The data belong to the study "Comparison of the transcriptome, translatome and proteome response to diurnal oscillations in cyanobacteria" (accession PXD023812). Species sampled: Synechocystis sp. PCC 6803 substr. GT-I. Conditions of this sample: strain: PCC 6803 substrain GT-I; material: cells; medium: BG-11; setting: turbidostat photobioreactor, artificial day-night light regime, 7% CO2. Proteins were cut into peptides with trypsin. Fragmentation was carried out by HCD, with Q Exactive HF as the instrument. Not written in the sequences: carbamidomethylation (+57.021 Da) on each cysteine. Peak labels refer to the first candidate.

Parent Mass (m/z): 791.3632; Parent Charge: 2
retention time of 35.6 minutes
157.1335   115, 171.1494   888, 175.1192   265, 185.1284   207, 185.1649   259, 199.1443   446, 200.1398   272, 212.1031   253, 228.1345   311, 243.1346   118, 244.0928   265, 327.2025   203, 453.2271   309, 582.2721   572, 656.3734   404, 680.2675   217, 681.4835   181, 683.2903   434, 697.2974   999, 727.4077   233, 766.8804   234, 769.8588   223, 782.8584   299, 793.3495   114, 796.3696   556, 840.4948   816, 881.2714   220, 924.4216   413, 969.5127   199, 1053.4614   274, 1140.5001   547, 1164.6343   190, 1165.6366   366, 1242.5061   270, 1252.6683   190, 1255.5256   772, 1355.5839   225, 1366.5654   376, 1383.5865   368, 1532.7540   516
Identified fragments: 175.1192: y1, 453.2271: y3, 582.2721: y4, 697.2974: y5, 796.3696: y6, 924.4216: y7, 1053.4614: y8, 1140.5001: y9, 1255.5256: y10, 1383.5865: y11, 199.1443: b2, 327.2025: b3, 680.2675: y5-NH3, 1366.5654: y11-NH3, 683.2903: y11-H2O++, 171.1494: a2, 782.8584: prec-NH3++, 200.1398: internal VQ-CO, 228.1345: internal VQ, 244.0928: internal QD
Top hit: VVQDSEQVN[Deamidated]EMFR
Confidence: 0.99
Mods: deamidation on N9; Molecular formula: C66H104N18O25S; Error: -1.4 ppm; From protein: Sensory transduction histidine kinase (slr0073, Q55788); Taxon: Synechocystis sp.; Measured neutral mass: 1580.712 Da; Order taken from the database: M11-F12